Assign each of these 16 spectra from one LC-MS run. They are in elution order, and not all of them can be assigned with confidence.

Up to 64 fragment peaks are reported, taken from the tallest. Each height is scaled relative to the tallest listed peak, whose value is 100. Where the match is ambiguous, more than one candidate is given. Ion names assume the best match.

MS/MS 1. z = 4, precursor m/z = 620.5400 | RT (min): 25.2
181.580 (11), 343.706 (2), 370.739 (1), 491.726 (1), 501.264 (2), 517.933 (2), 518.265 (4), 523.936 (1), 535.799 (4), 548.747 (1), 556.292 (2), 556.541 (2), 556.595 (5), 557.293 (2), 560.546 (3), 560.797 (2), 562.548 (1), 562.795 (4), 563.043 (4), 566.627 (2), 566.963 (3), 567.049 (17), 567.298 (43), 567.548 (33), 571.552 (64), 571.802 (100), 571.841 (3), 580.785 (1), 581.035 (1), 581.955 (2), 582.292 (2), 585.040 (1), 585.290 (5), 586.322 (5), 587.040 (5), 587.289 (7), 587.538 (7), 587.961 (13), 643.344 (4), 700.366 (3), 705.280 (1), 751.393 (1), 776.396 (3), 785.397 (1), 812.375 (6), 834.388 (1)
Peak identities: y4^2+ (370.739); y7^2+ (535.799); y12^3+ (556.595); y8^2+ (586.322); y9^2+ (643.344); y10^2+ (700.366); y12-98^2+ (785.397); b5 (812.375); y12^2+ (834.388)
Sequences that fit:
1. [TMT6plex]-TTS[Phospho]NVS[Phospho]TNNTTNDHARK[TMT6plex], less likely, 30%
2. [TMT6plex]-TTS[Phospho]NVST[Phospho]NNTTNDHARK[TMT6plex], less likely, 20%
3. [TMT6plex]-TT[Phospho]SNVS[Phospho]TNNTTNDHARK[TMT6plex], less likely, 10%
4. [TMT6plex]-T[Phospho]TSNVS[Phospho]TNNTTNDHARK[TMT6plex], less likely, 10%
5. something unlisted, less likely, 30%
The site of the modification is ambiguous.

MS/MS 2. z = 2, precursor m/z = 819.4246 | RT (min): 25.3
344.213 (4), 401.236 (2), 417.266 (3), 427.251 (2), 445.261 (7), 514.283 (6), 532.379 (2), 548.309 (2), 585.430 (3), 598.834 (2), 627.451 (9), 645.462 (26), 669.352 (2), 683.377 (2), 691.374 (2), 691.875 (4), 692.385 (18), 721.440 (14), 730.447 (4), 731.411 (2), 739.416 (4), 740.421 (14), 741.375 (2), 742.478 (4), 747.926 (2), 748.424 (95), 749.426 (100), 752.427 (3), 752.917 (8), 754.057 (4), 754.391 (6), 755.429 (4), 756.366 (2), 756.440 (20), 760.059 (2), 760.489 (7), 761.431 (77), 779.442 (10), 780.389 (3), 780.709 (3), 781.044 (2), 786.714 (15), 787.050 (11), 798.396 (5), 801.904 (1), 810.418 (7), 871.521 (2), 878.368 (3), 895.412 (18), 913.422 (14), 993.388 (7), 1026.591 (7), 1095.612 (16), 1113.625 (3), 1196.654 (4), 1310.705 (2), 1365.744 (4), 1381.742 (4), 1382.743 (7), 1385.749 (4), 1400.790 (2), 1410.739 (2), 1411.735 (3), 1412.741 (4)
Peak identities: b1 (344.213); a2 (417.266); b2-18 (427.251); b2 (445.261); b3-98 (514.283); y2 (532.379); y7-98^2+ (548.309); y8-98^2+ (598.834); y3-18 (627.451); y3 (645.462); b8-98^2+ (683.377); y4-18 (742.478); y4 (760.489); b5-98 (780.389); parent-18^2+ (810.418); y5-18 (871.521); b5 (878.368); b6-98 (895.412); b6 (993.388); y6 (1026.591); y7-98 (1095.612); y8-98 (1196.654); b8-98 (1365.744)
Sequences that fit:
1. [TMT6plex]-NTS[Phospho]HEDIK[TMT6plex]R, almost certain, 98%
Molecular formula: C60[13C]8H115N18[15N]2O24P

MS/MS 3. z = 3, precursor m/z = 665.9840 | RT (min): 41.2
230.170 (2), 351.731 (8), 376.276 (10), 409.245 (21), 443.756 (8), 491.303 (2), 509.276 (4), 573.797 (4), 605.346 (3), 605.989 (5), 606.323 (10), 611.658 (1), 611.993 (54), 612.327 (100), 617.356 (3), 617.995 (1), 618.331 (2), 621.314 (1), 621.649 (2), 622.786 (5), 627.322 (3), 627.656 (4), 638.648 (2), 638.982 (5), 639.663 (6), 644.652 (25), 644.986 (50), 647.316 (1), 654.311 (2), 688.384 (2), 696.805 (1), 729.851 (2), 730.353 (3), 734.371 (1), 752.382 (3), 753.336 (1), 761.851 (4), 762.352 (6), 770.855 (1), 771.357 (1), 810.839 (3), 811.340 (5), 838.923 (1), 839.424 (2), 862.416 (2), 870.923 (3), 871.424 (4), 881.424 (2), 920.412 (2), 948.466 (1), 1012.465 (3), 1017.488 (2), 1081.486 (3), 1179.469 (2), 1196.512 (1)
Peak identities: whole tag (230.170); b2^2+ (351.731); y1 (376.276); b3^2+ (409.245); b4-98^2+ (443.756); y2 (491.303); b5-98^2+ (509.276); b6-98^2+ (573.797); y3 (605.346); b6^2+ (622.786); parent-64^3+ (644.652); parent-64^3+ isotope (644.986); b7-98^2+ (647.316); y4-64 (688.384); y4-18 (734.371); y4 (752.382); b9-98^2+ (761.851); b9-98^2+ isotope (762.352); b9^2+ (810.839); b9^2+ isotope (811.340); y5 (881.424); y6-64 (948.466); y6 (1012.465); y7-98 (1081.486); y7 (1179.469); y8-98 (1196.512)
Sequences that fit:
1. [TMT6plex]-K[TMT6plex]DDS[Phospho]MEM[Oxidation]NDK[TMT6plex], almost certain, 99%
Molecular formula: C70[13C]12H138N16[15N]3O31PS2

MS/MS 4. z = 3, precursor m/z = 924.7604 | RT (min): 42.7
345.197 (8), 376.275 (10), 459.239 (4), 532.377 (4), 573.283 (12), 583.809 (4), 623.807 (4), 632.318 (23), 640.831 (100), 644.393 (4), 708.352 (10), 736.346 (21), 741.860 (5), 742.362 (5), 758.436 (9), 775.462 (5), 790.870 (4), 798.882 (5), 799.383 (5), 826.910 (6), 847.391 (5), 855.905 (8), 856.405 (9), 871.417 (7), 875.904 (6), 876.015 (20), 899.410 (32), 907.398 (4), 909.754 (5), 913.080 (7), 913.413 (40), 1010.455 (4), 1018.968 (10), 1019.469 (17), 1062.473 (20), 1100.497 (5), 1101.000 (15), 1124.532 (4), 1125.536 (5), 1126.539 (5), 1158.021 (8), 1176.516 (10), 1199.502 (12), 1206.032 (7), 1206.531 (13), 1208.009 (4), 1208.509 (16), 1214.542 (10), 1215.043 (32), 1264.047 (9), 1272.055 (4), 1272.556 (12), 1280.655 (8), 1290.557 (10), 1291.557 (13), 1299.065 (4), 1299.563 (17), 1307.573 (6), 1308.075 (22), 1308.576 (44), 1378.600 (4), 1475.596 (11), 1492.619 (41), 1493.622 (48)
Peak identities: b1 (345.197); y1 (376.275); b2 (459.239); y2 (532.377); b3 (573.283); y7^2+ (583.809); y8-17^2+ (632.318); y8^2+ (640.831); y3-17 (644.393); a4 (708.352); b4 (736.346); y10^2+ (741.860); y10^2+ isotope (742.362); y4-17 (758.436); y4 (775.462); y11^2+ (798.882); y11^2+ isotope (799.383); y12-17^2+ (847.391); y12^2+ (855.905); y12^2+ isotope (856.405); a5 (871.417); b5 (899.410); y14-17^2+ (1010.455); y14^2+ (1018.968); y14^2+ isotope (1019.469); b6 (1062.473); y15^2+ (1100.497); b7 (1176.516); y17-17^2+ (1206.032); y17-17^2+ isotope (1206.531); y17^2+ (1214.542); b8-18 (1272.556); y8 (1280.655); b8 (1290.557); b8 isotope (1291.557); b10-17 (1475.596); b10 (1492.619); b10 isotope (1493.622)
Sequences that fit:
1. [TMT6plex]-DNNYYYNNSDNNNYNERK[TMT6plex], almost certain, 99%
Molecular formula: C112[13C]8H172N32[15N]2O42

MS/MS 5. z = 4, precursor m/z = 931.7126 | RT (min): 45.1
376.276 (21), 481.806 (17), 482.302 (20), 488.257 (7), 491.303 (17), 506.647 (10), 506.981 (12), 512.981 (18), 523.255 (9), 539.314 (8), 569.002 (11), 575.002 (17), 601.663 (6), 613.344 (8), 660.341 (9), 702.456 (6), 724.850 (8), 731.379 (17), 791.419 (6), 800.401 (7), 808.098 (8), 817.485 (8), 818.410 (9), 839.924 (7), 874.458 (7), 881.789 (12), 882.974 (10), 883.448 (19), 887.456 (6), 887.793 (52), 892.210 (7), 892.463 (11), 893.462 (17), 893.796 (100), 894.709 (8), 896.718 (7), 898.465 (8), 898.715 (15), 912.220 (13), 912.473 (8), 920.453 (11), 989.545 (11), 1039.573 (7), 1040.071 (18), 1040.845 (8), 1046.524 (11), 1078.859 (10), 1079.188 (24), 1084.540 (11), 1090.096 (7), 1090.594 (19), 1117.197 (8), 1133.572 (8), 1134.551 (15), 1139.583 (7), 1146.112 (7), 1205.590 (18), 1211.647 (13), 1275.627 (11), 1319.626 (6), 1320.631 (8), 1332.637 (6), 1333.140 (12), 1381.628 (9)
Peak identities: y1 (376.276); y4^2+ (481.806); b2 (488.257); y2 (491.303); y5^2+ (539.314); b4 (660.341); b5 (731.379); b6-18 (800.401); b6 (818.410); y18^3+ (887.793); y12-17^2+ (989.545); y13-98^2+ (1039.573); y14-98^2+ (1090.096); y14-98^2+ isotope (1090.594); b10 (1134.551); b11 (1205.590); b12 (1319.626); b12 isotope (1320.631); b23-98^2+ (1332.637); b23-98^2+ isotope (1333.140); b23^2+ (1381.628)
Sequences that fit:
1. [TMT6plex]-EEATASTSGAANQTT[Phospho]GTDADK[TMT6plex]TDK[TMT6plex]NDK[TMT6plex], about even, 40%
2. [TMT6plex]-EEATASTSGAANQTTGT[Phospho]DADK[TMT6plex]TDK[TMT6plex]NDK[TMT6plex], about even, 40%
3. [TMT6plex]-EEATASTSGAANQTTGTDADK[TMT6plex]T[Phospho]DK[TMT6plex]NDK[TMT6plex], less likely, 10%
4. [TMT6plex]-EEATASTSGAANQT[Phospho]TGTDADK[TMT6plex]TDK[TMT6plex]NDK[TMT6plex], less likely, 5%
The site of the modification is ambiguous.

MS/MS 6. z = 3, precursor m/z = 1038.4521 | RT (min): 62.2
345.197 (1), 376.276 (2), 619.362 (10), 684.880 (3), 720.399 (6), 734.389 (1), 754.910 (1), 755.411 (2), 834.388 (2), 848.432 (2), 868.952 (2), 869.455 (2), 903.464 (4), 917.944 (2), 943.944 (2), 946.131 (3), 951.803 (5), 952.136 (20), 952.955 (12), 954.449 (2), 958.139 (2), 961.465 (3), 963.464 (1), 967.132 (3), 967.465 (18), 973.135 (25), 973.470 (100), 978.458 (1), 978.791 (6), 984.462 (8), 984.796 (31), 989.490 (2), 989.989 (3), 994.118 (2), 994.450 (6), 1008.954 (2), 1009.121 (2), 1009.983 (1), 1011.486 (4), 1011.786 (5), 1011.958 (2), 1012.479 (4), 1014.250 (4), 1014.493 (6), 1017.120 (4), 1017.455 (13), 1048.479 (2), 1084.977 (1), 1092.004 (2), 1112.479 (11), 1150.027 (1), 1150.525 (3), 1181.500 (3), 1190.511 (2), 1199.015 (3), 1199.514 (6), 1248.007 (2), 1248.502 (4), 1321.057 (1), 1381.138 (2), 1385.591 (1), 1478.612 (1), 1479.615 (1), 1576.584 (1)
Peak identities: b1 (345.197); y1 (376.276); y3 (619.362); y7^2+ (684.880); y8^2+ (720.399); y4 (734.389); y9-98^2+ (754.910); y9-98^2+ isotope (755.411); b5 (834.388); y5 (848.432); y11-98^2+ (868.952); y11-98^2+ isotope (869.455); y11^2+ (917.944); y6 (1011.486); parent-64^3+ (1017.120); parent-64^3+ isotope (1017.455); b7-64 (1048.479); b7 (1112.479); b8-98 (1181.500); b16-98^2+ (1199.015); b16-98^2+ isotope (1199.514); b16^2+ (1248.007); b16^2+ isotope (1248.502); b11-98 (1576.584)
Sequences that fit:
1. [TMT6plex]-DM[Oxidation]ENVYDS[Phospho]NNS[Phospho]AK[TMT6plex]YNDNEK[TMT6plex], almost certain, 99%
Molecular formula: C115[13C]12H198N29[15N]3O52P2S

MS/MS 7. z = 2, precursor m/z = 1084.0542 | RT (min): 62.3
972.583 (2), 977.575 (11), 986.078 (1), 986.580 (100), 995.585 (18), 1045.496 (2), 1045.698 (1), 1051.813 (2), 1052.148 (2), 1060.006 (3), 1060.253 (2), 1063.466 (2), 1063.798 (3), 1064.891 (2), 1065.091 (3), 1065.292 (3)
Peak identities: no assignments
Sequences that fit:
1. [TMT6plex]-S[Phospho]IEGS[Phospho]TK[TMT6plex]NENLK[TMT6plex], less likely, 30%
2. [TMT6plex]-S[Phospho]IEGST[Phospho]K[TMT6plex]NENLK[TMT6plex], less likely, 15%
3. [TMT6plex]-SIEGS[Phospho]T[Phospho]K[TMT6plex]NENLK[TMT6plex], less likely, 10%
4. something unlisted, about even, 45%
The site of the modification is ambiguous.

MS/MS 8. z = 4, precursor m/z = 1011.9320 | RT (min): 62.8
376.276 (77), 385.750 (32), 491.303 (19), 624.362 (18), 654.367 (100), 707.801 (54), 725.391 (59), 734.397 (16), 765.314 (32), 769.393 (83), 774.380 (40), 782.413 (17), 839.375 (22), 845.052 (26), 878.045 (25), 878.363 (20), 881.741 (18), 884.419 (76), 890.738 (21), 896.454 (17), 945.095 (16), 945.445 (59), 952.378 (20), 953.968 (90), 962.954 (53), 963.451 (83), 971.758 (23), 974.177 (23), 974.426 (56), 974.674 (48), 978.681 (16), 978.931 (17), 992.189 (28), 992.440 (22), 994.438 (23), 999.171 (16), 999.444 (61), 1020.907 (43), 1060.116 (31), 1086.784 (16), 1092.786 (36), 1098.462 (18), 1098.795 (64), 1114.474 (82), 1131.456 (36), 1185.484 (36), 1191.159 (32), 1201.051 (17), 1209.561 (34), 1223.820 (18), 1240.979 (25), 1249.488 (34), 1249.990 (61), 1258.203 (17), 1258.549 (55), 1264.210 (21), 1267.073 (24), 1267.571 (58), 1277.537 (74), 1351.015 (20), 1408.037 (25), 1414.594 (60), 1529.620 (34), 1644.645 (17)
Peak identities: y1 (376.276); b3-98^2+ (385.750); y2 (491.303); b7-98^2+ (624.362); y3 (654.367); y9^2+ (707.801); b9-98^2+ (725.391); y10^2+ (765.314); y4 (769.393); b9^2+ (774.380); b10-98^2+ (782.413); b17^3+ (839.375); y5 (884.419); b12-98^2+ (896.454); b12^2+ (945.445); y13^2+ (952.378); b13-98^2+ (953.968); b13-17^2+ (994.438); y6 (999.444); y14^2+ (1020.907); b23^3+ (1092.786); y7 (1114.474); b25^3+ (1185.484); b17-98^2+ (1209.561); b26^3+ (1223.820); y18-17^2+ (1240.979); y18^2+ (1249.488); y18^2+ isotope (1249.990); b17^2+ (1258.549); b18-98^2+ (1267.073); b18-98^2+ isotope (1267.571); y8 (1277.537); y9 (1414.594); y10 (1529.620); y11 (1644.645)
Sequences that fit:
1. [TMT6plex]-K[TMT6plex]NS[Phospho]YSLNSDNNNDHMQDDHYDDDDYDK[TMT6plex], highly likely, 85%
2. [TMT6plex]-K[TMT6plex]NSYS[Phospho]LNSDNNNDHMQDDHYDDDDYDK[TMT6plex], less likely, 15%
The site of the modification is ambiguous.
Molecular formula: C156[13C]12H246N42[15N]3O67PS

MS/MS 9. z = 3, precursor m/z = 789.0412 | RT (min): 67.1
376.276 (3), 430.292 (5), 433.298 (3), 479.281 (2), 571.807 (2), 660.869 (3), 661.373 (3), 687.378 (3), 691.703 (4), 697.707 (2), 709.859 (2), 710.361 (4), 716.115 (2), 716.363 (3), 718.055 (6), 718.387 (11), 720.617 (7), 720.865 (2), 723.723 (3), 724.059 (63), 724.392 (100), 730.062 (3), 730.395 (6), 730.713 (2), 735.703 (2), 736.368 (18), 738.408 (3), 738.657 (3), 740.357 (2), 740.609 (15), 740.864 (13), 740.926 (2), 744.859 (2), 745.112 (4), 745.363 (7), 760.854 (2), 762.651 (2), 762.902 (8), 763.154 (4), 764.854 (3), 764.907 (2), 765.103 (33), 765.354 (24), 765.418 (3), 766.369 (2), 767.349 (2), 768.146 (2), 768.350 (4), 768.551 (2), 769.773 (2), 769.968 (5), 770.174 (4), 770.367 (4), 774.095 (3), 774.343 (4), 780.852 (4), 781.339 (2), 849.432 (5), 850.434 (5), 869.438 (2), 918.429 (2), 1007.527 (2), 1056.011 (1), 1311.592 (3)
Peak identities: y1 (376.276); y4-98^2+ (430.292); y2 (433.298); y4^2+ (479.281); y8-98^2+ (709.859); y8-98^2+ isotope (710.361); b5 (849.432)
Sequences that fit:
1. [TMT6plex]-NINYDNYS[Phospho]DK[TMT6plex]S[Phospho]GK[TMT6plex], more likely than not, 75%
2. [TMT6plex]-NINYDNY[Phospho]SDK[TMT6plex]S[Phospho]GK[TMT6plex], less likely, 15%
The site of the modification is ambiguous.

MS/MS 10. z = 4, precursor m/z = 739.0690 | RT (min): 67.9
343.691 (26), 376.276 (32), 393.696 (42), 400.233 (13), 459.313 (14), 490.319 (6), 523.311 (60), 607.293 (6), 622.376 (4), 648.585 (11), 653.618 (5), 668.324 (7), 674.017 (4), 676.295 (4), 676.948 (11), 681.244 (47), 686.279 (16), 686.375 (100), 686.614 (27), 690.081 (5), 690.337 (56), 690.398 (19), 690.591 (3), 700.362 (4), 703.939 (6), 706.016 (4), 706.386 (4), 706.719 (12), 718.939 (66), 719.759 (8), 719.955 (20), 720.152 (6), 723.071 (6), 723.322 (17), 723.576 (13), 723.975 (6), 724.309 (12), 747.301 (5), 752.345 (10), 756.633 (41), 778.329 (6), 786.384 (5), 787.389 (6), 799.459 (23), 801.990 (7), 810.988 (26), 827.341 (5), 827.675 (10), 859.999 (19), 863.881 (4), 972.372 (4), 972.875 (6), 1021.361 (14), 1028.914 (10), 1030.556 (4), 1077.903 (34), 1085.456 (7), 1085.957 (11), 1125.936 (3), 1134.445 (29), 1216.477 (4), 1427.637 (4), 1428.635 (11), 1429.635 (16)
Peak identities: y3^2+ (343.691); y1 (376.276); y4^2+ (400.233); y2-64 (459.313); y2 (523.311); b3 (607.293); y3-64 (622.376); b14^3+ (681.244); y3 (686.375); b15^3+ (718.939); parent-64^4+ (723.071); parent-64^4+ isotope (723.322); parent-64^4+ 2nd isotope (723.576); b16^3+ (756.633); y4 (799.459); b17^3+ (810.988); b18^3+ (859.999); y11^2+ (863.881); b14-98^2+ (972.372); b14-98^2+ isotope (972.875); b14^2+ (1021.361); b15-98^2+ (1028.914); b15^2+ (1077.903); b16-98^2+ (1085.456); b16-98^2+ isotope (1085.957); b16-17^2+ (1125.936); b16^2+ (1134.445)
Sequences that fit:
1. [TMT6plex]-FDDNHS[Phospho]TTHHDS[Phospho]EEIIYM[Oxidation]K[TMT6plex], less likely, 35%
2. [TMT6plex]-FDDNHS[Phospho]TT[Phospho]HHDSEEIIYM[Oxidation]K[TMT6plex], less likely, 20%
3. [TMT6plex]-FDDNHS[Phospho]T[Phospho]THHDSEEIIYM[Oxidation]K[TMT6plex], less likely, 15%
4. [TMT6plex]-FDDNHSTT[Phospho]HHDS[Phospho]EEIIYM[Oxidation]K[TMT6plex], less likely, 5%
5. something unlisted, less likely, 25%
The site of the modification is ambiguous.

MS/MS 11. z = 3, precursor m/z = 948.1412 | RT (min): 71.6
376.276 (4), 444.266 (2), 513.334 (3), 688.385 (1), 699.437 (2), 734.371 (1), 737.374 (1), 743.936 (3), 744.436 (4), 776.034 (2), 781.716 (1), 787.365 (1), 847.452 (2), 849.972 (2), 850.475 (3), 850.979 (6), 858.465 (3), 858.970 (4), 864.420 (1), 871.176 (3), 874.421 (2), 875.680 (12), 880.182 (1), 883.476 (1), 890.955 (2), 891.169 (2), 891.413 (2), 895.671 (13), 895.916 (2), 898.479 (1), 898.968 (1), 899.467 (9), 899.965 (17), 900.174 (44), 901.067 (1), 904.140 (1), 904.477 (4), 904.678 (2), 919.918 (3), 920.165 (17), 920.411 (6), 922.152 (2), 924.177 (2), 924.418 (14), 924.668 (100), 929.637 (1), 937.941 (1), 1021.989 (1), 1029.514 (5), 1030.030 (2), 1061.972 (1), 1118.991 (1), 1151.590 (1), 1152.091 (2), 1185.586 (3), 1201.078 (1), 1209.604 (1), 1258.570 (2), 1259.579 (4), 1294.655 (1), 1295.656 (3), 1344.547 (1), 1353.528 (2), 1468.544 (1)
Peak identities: y1 (376.276); b2 (444.266); y4-98 (688.385); y9-98^2+ (743.936); y9-98^2+ isotope (744.436); y11-98^2+ (858.465); y11-98^2+ isotope (858.970); b7 (1029.514); b9 (1258.570)
Sequences that fit:
1. [TMT6plex]-VDNNEIDNDK[TMT6plex]VDNIS[Phospho]QDK[TMT6plex], highly likely, 90%
Molecular formula: C107[13C]12H196N28[15N]3O46P

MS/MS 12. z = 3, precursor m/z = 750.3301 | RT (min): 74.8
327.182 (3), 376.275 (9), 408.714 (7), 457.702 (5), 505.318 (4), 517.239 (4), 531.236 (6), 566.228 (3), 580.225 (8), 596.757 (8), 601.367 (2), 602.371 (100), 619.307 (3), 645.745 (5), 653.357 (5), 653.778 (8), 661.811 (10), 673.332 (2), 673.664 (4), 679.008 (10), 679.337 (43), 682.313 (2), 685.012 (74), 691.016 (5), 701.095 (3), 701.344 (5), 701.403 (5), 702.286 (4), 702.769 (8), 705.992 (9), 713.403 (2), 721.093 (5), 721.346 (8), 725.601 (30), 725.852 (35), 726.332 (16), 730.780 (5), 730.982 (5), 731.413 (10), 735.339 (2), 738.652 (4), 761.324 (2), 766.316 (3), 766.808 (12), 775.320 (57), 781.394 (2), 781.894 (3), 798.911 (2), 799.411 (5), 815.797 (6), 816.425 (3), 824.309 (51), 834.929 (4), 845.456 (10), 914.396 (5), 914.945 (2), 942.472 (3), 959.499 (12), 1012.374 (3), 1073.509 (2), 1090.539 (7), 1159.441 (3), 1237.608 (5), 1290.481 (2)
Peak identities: y1 (376.275); b5-98^2+ (457.702); y2 (505.318); b6-98^2+ (531.236); b6^2+ (580.225); b7-98^2+ (596.757); y3 (602.371); y8^2+ (619.307); b7^2+ (645.745); b8-98^2+ (653.778); b3 (682.313); b8^2+ (702.769); y4-18 (713.403); y4 (731.413); b10-98^2+ (775.320); b10-17^2+ (815.797); b10^2+ (824.309); y5 (845.456); b5-98 (914.396); y6-17 (942.472); y6 (959.499); b5 (1012.374); y7-17 (1073.509); y7 (1090.539); b6 (1159.441); y8 (1237.608); b7 (1290.481)
Sequences that fit:
1. [TMT6plex]-S[Phospho]RES[Phospho]YFMNNEPEK[TMT6plex], highly likely, 95%
2. [TMT6plex]-S[Phospho]RESY[Phospho]FMNNEPEK[TMT6plex], less likely, 5%
The site of the modification is ambiguous.
Molecular formula: C85[13C]8H145N21[15N]2O35P2S

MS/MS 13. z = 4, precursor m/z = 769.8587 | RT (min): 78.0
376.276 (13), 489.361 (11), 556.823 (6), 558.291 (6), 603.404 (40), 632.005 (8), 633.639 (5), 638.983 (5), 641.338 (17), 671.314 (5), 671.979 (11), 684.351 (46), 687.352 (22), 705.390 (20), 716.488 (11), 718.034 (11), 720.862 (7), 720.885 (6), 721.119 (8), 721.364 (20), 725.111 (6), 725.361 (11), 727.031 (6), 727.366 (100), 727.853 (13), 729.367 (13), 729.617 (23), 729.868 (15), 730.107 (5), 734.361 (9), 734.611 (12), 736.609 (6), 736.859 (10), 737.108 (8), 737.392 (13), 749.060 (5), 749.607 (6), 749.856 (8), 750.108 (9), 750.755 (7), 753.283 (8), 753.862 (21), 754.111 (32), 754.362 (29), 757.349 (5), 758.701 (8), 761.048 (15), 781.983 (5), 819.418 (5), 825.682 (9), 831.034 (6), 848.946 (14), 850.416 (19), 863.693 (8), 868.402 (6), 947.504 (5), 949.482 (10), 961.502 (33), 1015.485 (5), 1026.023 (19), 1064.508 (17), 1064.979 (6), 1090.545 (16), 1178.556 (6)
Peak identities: y1 (376.276); y2 (489.361); y3 (603.404); b4 (687.352); y4 (716.488); parent-64^4+ (753.862); parent-64^4+ isotope (754.111); parent-64^4+ 2nd isotope (754.362); y12-98^2+ (819.418); b5 (850.416); y12^2+ (868.402); b6 (949.482); y15-98^2+ (1015.485); b7 (1064.508); b8 (1178.556)
Sequences that fit:
1. [TMT6plex]-NDIDYVDNYM[Oxidation]DSHQTS[Phospho]HINLK[TMT6plex], about even, 55%
2. [TMT6plex]-NDIDYVDNYM[Oxidation]DSHQT[Phospho]SHINLK[TMT6plex], less likely, 25%
3. [TMT6plex]-NDIDYVDNYM[Oxidation]DS[Phospho]HQTSHINLK[TMT6plex], less likely, 15%
The site of the modification is ambiguous.

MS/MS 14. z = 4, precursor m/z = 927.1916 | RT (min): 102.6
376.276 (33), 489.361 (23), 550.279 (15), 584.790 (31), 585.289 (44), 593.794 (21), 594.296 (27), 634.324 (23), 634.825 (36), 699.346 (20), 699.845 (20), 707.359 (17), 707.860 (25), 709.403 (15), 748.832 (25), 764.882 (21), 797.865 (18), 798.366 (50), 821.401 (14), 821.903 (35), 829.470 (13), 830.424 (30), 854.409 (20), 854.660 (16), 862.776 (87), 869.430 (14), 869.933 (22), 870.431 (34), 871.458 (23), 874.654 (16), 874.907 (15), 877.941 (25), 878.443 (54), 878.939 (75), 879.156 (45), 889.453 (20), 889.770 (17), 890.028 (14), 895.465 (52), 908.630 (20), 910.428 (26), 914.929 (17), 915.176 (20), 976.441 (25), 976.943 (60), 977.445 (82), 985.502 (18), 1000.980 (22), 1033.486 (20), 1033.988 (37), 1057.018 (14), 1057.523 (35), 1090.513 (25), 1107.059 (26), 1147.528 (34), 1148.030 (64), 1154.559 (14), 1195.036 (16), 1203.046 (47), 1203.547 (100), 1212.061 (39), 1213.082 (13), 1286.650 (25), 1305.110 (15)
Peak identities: y1 (376.276); b7^2+ (550.279); b8-18^2+ (584.790); b8-18^2+ isotope (585.289); b8^2+ (593.794); b8^2+ isotope (594.296); b9-18^2+ (634.324); y10-98^2+ (699.346); y10-98^2+ isotope (699.845); b10^2+ (707.359); b10^2+ isotope (707.860); y11^2+ (797.865); b12^2+ (821.401); y12^2+ (854.409); b13-17^2+ (869.430); y13-98^2+ (869.933); y13-98^2+ isotope (870.431); b5 (871.458); b13^2+ (877.941); y14^2+ (976.441); b6 (985.502)
Sequences that fit:
1. [TMT6plex]-HNNIYNNSVQNNIDEIVIDS[Phospho]DEDEHVK[TMT6plex], highly likely, 90%
Molecular formula: C148[13C]8H244N41[15N]2O59P

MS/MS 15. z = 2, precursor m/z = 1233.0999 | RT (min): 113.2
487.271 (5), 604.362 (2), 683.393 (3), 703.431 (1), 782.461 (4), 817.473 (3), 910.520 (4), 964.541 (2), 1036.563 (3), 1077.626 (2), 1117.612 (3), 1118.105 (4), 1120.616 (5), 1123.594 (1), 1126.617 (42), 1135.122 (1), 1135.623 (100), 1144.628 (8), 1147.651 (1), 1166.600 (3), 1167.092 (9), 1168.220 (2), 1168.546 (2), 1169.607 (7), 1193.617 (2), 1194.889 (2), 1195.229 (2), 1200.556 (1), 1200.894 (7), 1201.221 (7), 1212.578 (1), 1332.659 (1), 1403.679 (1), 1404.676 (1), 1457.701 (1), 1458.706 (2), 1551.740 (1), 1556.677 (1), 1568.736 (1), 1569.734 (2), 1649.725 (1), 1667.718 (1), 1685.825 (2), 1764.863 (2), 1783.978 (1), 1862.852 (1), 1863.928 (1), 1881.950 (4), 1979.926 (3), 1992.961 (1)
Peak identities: b2 (487.271); y3 (604.362); b4 (683.393); y4 (703.431); b5 (782.461); y5 (817.473); b6 (910.520); y6 (964.541); b8-98 (1036.563); y7 (1077.626); b9-98 (1123.594); b11-98 (1403.679); b11-98 isotope (1404.676); y11-98 (1457.701); y11-98 isotope (1458.706)
Sequences that fit:
1. [TMT6plex]-QEPVVQGS[Phospho]SS[Phospho]LFNVNNK[TMT6plex], about even, 60%
2. [TMT6plex]-QEPVVQGSS[Phospho]S[Phospho]LFNVNNK[TMT6plex], less likely, 25%
3. something unlisted, less likely, 15%
The site of the modification is ambiguous.

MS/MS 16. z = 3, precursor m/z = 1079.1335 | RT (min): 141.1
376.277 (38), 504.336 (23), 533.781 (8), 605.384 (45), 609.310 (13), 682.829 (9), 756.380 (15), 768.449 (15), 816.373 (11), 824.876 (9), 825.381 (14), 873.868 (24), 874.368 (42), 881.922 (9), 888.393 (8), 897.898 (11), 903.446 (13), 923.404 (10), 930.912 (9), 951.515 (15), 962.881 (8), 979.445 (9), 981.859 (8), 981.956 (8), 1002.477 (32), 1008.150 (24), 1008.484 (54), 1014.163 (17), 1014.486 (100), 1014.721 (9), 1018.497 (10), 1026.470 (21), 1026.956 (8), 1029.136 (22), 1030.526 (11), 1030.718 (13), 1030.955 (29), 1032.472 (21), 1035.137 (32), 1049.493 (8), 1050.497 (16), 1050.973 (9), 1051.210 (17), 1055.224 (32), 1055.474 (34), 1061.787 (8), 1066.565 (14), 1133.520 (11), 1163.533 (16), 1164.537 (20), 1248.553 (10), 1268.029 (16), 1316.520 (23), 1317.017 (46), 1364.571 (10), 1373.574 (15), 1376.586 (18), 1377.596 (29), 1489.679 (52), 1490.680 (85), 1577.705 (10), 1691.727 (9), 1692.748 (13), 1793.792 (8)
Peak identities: y1 (376.277); y2 (504.336); y3 (605.384); b3 (609.310); b4 (756.380); y4 (768.449); y12-98^2+ (824.876); y12-98^2+ isotope (825.381); y12^2+ (873.868); y12^2+ isotope (874.368); b5 (903.446); y6-98 (951.515); y6-17 (1032.472); y6 (1049.493); y7 (1163.533); y7 isotope (1164.537); b9 (1376.586); b9 isotope (1377.596); b10 (1489.679); b10 isotope (1490.680); b12 (1691.727)
Sequences that fit:
1. [TMT6plex]-ESYFFNDDEISDTS[Phospho]LNS[Phospho]NYTQK[TMT6plex], more likely than not, 70%
2. [TMT6plex]-ESYFFNDDEISDT[Phospho]SLNS[Phospho]NYTQK[TMT6plex], less likely, 20%
The site of the modification is ambiguous.

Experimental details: Species: Plasmodium falciparum 3D7. Conditions of this sample: strain: 3D7 DiCre PP7-HA:loxP; material: schizonts (saponin-lysed parasite pellet); medium: RPMI 1640 with Albumax II in human erythrocytes; extract: SMOAC phosphopeptide enrichment, basic reversed-phase fractionation; tmt channels: vehicle (DMSO) vs rapamycin-induced PP7 disruption, 5 each; fraction: fraction 4. The digest was prepared with trypsin. The instrument was Orbitrap Eclipse, and the fragmentation method was CID.